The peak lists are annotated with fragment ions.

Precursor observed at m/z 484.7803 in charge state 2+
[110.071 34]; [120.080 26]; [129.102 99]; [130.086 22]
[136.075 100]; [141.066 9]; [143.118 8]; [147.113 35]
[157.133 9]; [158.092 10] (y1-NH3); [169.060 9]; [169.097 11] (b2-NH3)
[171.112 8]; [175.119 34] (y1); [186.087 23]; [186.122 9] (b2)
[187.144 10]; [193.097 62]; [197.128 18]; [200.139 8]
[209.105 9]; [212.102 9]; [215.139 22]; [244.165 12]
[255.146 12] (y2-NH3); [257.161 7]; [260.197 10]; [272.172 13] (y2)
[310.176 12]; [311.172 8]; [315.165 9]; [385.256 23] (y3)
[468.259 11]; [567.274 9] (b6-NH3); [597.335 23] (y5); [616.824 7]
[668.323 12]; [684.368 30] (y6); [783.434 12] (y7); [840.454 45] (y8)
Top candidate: KGVSPDIPR (firm, 99%)
Chemical formula: C42H73N13O13 | Calculated mass: 967.5451 Da | Precursor mass error: +1.0 ppm | Bonds covered: 7 of 8 | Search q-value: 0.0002 | Measured neutral mass: 967.546 Da | Order not shown by the fragments: P5-D6

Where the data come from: Sample conditions: organism: human gut metagenome; material: feces (ex vivo cultured gut microbiota). Digested with trypsin. Instrument: Orbitrap Exploris 480, HCD.